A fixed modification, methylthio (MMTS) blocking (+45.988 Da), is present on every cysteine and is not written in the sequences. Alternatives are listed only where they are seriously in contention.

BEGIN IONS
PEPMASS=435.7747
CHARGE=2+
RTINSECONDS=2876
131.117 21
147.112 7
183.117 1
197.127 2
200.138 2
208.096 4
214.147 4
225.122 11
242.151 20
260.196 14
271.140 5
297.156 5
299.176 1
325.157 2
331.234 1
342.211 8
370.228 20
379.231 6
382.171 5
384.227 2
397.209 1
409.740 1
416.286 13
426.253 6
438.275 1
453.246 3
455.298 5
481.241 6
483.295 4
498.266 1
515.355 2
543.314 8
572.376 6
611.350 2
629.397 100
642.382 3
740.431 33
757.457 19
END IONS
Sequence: LQGGVGVIK [0.50]; or IQGGVGVIK [0.50]
Neutral mass: 869.535 Da
Peak assignments (first sequence):
* 147.112 = y1+
* 225.122 = b2-NH3+
* 242.151 = b2+
* 260.196 = y2+
* 271.140 = internal GGVG
* 379.231 = y8++
* 416.286 = y4+
* 515.355 = y5+
* 572.376 = y6+
* 611.350 = b7+
* 629.397 = y7+
* 740.431 = y8-NH3+
* 757.457 = y8+

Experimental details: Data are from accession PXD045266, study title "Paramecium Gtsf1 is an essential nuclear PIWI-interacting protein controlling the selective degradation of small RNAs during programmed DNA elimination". Taxonomy: Paramecium triaurelia. For digestion, trypsin was used. Instrument = LTQ Orbitrap Elite.